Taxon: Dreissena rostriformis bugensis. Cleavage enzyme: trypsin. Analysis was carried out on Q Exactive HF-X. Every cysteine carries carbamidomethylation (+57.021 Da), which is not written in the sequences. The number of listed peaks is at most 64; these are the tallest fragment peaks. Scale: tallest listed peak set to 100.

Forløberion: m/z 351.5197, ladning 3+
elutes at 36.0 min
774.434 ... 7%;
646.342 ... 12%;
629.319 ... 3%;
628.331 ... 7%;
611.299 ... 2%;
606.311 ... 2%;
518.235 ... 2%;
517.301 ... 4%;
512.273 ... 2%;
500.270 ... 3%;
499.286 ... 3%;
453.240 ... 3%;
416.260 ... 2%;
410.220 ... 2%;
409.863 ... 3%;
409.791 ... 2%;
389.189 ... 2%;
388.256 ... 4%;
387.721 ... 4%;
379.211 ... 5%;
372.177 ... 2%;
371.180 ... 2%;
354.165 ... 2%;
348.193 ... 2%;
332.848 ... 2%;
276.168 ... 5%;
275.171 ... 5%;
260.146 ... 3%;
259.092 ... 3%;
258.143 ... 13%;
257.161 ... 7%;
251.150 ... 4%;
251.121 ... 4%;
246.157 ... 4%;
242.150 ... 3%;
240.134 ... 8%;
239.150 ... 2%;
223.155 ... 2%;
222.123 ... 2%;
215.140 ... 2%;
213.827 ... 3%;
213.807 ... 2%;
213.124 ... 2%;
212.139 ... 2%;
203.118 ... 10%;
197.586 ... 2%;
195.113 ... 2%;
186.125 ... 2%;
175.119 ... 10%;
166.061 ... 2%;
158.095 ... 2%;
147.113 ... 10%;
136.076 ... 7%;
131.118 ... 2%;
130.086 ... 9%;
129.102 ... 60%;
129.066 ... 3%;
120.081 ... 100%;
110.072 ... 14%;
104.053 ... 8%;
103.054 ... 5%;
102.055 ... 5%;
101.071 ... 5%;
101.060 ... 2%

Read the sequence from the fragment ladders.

Precursor neutral mass is 1051.537 Da (m/z 351.5197, charge state 3+).

y series, read from the C-terminus, beginning at water plus a proton (19.018):
y1 147.113: +128.095 = K
y2 275.171: +128.058 = Q
y3 388.256: +113.085 = L/I
y4 517.301: +129.045 = E
y5 646.342: +129.041 = E
y6 774.434: +128.092 = K
From the final y ion to the full peptide (MH+): 278.11 = possibly F + M (order not shown)

From these steps alone: [gap 278.11]KEELQK. L is written for L/I.

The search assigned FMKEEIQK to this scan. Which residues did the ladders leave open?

FM weighs 278.109, for the gap of 278.11.
Total: 1051.537 Da calculated, 1051.537 Da from the precursor.

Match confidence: very strong
Assigned peaks:
- 147.113: y1 +K
- 275.171: y2 +Q
- 388.256: y3 +I
- 517.301: y4 +E
- 646.342: y5 +E
- 774.434: y6 +K
- 387.721: y6^2
- 453.240: y7^2 +M
- 129.102: y1-H2O
- 130.086: y1-NH3
- 257.161: y2-H2O
- 258.143: y2-NH3
- 499.286: y4-H2O
- 500.270: y4-NH3
- 628.331: y5-H2O
- 629.319: y5-NH3
- 251.121: a2
- 242.150: internal IQ
- 259.092: internal EE
- 354.165: internal EEI-H2O
- 372.177: internal EEI
- 101.071: imm(Q)
- 102.055: imm(E)
- 104.053: imm(M)
- 120.081: imm(F)